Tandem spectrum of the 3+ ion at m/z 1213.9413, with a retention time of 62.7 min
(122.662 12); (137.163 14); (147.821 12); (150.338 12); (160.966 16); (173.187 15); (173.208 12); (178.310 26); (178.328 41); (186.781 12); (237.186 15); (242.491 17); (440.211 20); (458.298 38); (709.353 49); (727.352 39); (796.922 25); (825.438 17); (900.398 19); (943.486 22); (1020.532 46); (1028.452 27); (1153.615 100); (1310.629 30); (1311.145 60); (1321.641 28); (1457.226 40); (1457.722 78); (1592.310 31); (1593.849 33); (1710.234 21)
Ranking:
- STTPAPTAPPVPGATEQSTQQPAGDVPLDANGQPLTK [0.60]
Observed mass: 3638.802 Da
Annotated peaks:
440.211,b5-H2O
458.298,y4
709.353,b8-H2O
727.352,b8
796.922,y16(2+)
943.486,y9
1020.532,b11
1153.615,y11
1310.629,y26(2+)
1457.226,y29(2+)
1457.722,b16-H2O

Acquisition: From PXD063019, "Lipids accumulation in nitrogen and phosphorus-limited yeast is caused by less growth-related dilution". The study covers Yarrowia lipolytica and Rhodotorula toruloides. Sample conditions: strain: IFO0880; material: cells; method: label-free data-dependent acquisition, Orbitrap Fusion Lumos. For digestion, trypsin was used. Ion dissociation was performed by HCD.